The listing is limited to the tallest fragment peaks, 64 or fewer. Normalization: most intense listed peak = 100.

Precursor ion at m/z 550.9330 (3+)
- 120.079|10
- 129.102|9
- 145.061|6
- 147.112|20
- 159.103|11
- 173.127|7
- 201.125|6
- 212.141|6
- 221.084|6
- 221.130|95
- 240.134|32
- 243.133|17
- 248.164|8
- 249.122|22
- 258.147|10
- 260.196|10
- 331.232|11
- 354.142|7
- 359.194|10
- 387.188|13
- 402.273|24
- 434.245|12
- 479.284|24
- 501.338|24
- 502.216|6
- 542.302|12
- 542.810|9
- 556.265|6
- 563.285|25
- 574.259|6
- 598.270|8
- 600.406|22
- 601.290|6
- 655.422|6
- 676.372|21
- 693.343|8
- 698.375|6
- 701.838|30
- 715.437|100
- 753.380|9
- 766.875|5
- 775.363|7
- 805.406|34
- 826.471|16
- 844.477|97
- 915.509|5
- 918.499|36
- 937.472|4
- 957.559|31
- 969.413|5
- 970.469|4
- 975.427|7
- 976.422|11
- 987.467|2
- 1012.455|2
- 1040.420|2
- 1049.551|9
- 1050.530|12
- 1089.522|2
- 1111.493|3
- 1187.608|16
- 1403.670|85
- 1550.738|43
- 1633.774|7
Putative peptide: TFTDHMLEIEWTK [99%]
PTMs: none | Error: +0.7 ppm | Cleavages seen: 10 of 12 | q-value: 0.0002 | Measured neutral mass: 1649.777 Da | Order not fixed by the main ion series: T3-H5
Explained peaks: F immonium 120.08, y1-H2O 129.10, y1 147.11, a2 221.13, y2 248.16, b2 249.12, int TDH 354.14, y3 434.25, y4 563.29, y5 676.37, y11(2+) 701.84, y12(2+) 775.36, y6 805.41, y7 918.50, b8 975.43, y8 1049.55
Probably co-isolated: GSLEDVVAAIK, 2+, precursor 551.31. Ions: b2 145.06, b3 258.15, y2 260.20, b4 387.19, y4 402.27, y5 501.34, b5 502.22, y7 715.44, y8 844.48, y9 957.56

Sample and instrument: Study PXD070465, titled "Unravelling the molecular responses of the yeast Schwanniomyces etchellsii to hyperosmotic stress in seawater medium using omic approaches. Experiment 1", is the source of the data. Experimental condition: organism: Schwanniomyces etchellsii; strain: CECT 11406; material: yeast cells. Protein digestion was performed with trypsin. Measurements were performed with TripleTOF 6600+ as the instrument.